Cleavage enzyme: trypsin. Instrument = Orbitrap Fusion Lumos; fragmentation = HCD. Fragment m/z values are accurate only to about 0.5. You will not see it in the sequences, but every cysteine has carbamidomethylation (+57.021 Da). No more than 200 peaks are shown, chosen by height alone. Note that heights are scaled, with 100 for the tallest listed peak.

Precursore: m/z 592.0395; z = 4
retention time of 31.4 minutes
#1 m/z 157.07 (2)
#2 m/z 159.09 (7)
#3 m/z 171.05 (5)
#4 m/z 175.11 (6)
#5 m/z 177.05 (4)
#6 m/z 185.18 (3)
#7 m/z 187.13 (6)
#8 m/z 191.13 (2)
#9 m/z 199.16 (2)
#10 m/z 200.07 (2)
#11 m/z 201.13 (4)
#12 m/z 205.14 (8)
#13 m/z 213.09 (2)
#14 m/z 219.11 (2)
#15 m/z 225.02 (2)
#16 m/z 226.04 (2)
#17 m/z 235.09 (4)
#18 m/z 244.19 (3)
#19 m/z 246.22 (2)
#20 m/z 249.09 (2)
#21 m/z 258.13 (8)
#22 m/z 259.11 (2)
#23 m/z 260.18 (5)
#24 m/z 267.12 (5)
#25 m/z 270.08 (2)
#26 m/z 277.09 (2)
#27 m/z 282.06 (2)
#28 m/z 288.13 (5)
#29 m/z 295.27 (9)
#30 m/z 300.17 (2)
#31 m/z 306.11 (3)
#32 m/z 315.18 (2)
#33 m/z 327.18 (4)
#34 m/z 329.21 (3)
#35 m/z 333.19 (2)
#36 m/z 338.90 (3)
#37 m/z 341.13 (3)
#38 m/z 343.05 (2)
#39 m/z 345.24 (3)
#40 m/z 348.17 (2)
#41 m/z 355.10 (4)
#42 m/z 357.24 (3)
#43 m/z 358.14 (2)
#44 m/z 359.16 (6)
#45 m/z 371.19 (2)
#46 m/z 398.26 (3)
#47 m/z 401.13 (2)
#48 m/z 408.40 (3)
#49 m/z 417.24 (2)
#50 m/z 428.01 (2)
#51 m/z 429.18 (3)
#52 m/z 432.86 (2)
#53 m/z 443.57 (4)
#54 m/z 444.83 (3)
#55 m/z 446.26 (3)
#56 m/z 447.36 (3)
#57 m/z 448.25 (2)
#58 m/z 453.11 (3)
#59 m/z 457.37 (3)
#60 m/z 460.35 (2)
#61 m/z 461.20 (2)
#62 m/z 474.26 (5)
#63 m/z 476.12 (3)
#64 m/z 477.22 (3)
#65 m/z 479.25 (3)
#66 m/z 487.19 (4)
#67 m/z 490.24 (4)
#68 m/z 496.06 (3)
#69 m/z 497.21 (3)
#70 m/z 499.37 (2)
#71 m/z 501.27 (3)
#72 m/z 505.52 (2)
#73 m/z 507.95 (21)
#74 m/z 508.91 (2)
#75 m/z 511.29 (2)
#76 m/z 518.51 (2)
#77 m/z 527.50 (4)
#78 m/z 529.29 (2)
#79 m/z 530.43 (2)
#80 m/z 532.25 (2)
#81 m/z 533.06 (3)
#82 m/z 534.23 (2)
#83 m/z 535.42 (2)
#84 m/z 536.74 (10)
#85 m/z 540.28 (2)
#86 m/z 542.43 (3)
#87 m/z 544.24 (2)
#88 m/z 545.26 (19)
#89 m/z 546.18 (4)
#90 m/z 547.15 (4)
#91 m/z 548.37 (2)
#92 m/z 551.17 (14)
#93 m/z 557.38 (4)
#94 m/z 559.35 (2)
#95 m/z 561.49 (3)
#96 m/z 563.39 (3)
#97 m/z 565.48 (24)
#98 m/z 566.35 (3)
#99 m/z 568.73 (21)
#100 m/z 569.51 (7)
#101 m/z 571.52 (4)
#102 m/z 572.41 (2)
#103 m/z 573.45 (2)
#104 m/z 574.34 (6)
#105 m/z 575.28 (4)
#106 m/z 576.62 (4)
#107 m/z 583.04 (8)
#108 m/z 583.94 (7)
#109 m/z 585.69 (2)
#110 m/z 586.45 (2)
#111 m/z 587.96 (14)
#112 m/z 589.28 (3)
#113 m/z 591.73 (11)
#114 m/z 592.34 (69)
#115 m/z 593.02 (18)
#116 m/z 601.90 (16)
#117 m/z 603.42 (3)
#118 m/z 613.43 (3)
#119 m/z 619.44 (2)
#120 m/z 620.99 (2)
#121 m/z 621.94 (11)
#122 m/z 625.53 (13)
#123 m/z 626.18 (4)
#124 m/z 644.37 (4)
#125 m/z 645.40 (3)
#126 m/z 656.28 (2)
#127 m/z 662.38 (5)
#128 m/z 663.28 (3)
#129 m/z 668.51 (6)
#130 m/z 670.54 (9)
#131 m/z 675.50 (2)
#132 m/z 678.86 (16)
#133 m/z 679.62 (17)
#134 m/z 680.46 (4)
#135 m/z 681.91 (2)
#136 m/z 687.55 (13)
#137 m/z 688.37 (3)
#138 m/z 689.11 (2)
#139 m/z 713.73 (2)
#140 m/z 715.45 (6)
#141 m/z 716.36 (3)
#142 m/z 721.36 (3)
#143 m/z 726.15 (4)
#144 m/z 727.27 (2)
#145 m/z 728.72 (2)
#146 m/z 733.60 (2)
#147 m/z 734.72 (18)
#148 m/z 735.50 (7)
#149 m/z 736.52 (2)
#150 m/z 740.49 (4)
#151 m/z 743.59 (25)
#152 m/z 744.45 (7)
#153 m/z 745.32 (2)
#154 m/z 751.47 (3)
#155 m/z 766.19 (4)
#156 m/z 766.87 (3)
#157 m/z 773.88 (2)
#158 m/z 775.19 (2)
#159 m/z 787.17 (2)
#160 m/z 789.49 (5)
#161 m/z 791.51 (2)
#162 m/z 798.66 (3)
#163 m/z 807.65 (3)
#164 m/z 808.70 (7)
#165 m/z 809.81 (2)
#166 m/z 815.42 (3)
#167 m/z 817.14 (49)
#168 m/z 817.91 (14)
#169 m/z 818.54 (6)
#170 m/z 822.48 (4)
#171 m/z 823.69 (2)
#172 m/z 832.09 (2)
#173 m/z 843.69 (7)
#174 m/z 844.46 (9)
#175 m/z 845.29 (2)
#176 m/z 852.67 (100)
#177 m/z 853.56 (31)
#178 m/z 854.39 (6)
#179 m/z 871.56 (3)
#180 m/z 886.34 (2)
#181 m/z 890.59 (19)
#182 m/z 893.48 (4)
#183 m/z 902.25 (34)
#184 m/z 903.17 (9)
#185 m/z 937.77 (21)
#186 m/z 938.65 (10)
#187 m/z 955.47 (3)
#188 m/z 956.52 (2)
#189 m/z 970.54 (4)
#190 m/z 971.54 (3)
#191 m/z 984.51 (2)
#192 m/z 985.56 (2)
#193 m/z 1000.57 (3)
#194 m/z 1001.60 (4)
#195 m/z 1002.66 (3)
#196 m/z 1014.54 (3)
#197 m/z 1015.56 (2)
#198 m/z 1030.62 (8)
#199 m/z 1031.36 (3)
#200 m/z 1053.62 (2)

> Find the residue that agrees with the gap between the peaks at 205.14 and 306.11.
Difference 100.97, in line with threonine (T) (residue mass 101.05).

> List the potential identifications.
FGTGEAVAFENIDKAPEERER
Confidence in the match: firm

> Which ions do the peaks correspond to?
175.11 [y1], 205.14 [b2], 295.27 [y4 2+], 306.11 [b3], 507.95 [y8 2+], 545.26 [b6-H2O or y13 3+], 565.48 [y9 2+], 568.73 [y14 3+], 589.28 [y4], 601.90 [y15 3+], 621.94 [y10 2+], 625.53 [y16 3+], 678.86 [y11 2+], 687.55 [y18 3+], 743.59 [y12 2+], 817.14 [y13 2+], 852.67 [y14 2+], 902.25 [y15 2+], 937.77 [y16 2+], 1014.54 [y8], 1015.56 [y8 M+1], 1030.62 [y18 2+]

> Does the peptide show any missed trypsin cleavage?
The peptide has 2, after K14 and R19.

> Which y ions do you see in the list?
y1, y4, y8, y9, y10, y11, y12, y13, y14, y15, y16 and y18.

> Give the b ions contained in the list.
b2 and b3.